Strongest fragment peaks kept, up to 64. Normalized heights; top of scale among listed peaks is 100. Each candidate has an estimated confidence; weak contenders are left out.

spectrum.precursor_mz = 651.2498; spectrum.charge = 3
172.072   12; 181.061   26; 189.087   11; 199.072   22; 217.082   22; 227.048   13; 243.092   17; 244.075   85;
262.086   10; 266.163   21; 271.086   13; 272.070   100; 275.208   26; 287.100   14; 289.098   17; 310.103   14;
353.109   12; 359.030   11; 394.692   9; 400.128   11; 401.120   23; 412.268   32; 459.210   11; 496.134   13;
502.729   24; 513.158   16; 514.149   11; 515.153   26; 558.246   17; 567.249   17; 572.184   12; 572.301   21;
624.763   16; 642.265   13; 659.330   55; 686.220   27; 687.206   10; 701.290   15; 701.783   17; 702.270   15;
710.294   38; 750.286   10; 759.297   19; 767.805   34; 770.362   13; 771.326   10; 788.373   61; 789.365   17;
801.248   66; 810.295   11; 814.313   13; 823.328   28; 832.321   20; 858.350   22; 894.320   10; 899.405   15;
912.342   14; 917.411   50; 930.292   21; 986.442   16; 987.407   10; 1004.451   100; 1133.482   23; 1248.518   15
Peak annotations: 275.208 [y(2) +KK], 412.268 [y(3) +H], 572.301 [y(4) +C[Carbamidomethyl]], 659.330 [y(5) +S], 788.373 [y(6) +E], 394.692 [y(6)^2], 917.411 [y(7) +E], 459.210 [y(7)^2], 1004.451 [y(8) +S], 502.729 [y(8)^2], 1133.482 [y(9) +E], 567.249 [y(9)^2], 1248.518 [y(10) +D], 624.763 [y(10)^2], 710.294 [y(12)^2 +GN], 767.805 [y(13)^2 +D], 832.321 [y(14)^2 +E], 912.342 [y(15)^2 +C[Carbamidomethyl]], 289.098 [b(2) +QC[Carbamidomethyl]], 770.362 [y(6)-H2O], 899.405 [y(7)-H2O], 986.442 [y(8)-H2O], 987.407 [y(8)-NH3], 558.246 [y(9)-H2O^2], 701.290 [y(12)-H2O^2], 701.783 [y(12)-NH3^2], 759.297 [y(13)-NH3^2], 823.328 [y(14)-H2O^2], 271.086 [b(2)-H2O], 272.070 [b(2)-NH3], 400.128 [b(3)-H2O], 401.120 [b(3)-NH3], 515.153 [b(4)-H2O], 572.184 [b(5)-H2O], 686.220 [b(6)-H2O], 687.206 [b(6)-NH3], 801.248 [b(7)-H2O], 930.292 [b(8)-H2O], 894.320 [b(15)-H2O^2], 172.072 [int GN], 189.087 [int ES-CO], 199.072 [int ES-H2O], 217.082 [int ES], 266.163 [int HK], 287.100 [int DGN]
Best match: QC[Carbamidomethyl]EDGNDESEESC[Carbamidomethyl]HKK
Confidence in the match: secure
PTMs: carbamidomethylation on C2 and carbamidomethylation on C13; Chemical formula: C73H114N24O35S2; Precursor error: -2.3 ppm; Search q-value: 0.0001; Neutral mass: 1950.728 Da; Residues whose order the peaks leave open: G5-N6

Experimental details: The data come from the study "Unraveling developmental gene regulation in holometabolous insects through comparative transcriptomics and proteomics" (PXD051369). Material from Bombyx mori was analysed. Experimental condition: material: whole animal; time: egg, freshly laid (white); stage: egg. Proteolytic enzyme: trypsin. The spectra come from Orbitrap Exploris 480, and fragmentation was by HCD.